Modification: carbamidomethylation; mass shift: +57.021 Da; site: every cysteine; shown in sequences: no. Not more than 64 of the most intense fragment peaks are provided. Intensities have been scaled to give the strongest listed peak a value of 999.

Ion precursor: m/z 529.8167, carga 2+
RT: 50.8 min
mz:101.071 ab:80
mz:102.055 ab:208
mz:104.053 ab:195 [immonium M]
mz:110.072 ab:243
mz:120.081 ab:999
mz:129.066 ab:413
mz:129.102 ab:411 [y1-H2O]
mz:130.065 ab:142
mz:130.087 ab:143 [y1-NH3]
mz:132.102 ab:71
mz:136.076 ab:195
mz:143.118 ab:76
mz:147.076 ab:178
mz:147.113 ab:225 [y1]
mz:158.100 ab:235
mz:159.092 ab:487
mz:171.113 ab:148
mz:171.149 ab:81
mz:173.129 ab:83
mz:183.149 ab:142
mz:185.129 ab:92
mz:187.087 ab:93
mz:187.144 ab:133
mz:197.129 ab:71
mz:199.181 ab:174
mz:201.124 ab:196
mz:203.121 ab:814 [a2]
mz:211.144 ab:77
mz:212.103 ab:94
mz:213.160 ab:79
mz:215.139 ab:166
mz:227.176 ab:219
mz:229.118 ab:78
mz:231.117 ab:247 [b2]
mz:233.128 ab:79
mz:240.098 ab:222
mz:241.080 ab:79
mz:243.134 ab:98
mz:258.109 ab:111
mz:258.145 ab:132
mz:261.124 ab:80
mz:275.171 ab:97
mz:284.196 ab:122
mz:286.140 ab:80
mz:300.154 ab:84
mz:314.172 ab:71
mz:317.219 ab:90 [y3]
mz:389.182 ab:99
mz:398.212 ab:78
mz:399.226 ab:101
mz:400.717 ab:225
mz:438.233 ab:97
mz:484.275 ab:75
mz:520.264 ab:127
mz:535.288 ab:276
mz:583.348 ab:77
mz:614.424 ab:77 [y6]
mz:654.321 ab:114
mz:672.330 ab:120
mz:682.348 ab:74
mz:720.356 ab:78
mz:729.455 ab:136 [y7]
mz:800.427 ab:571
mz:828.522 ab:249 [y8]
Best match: MVVDALLAVK (strong)
Formula: C48H87N11O13S; Calculated monoisotopic mass: 1057.6206 Da; Share of listed intensity explained: 23%; Backbone bonds with an ion: 5 of 9; From protein: T-complex protein 1 subunit alpha (TCP1, P12612); Residues: 179-188; Protein's organism: Saccharomyces cerevisiae; Observed mass: 1057.619 Da; Residues whose order the peaks leave open: M1-V2, A5-L7, A8-V9

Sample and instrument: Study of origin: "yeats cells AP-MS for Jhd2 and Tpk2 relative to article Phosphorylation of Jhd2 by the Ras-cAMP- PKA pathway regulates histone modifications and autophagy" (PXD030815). Organism(s): Saccharomyces cerevisiae. The sample: material: affinity-purified protein complexes from cell lysate; medium: YPD rich medium; time: grown to OD600 1.0; extract: anti-FLAG or IgG bead affinity purification, on-bead trypsin digest. The proteins were cleaved with trypsin. Fragmentation was carried out by HCD, with Q Exactive HF as the instrument.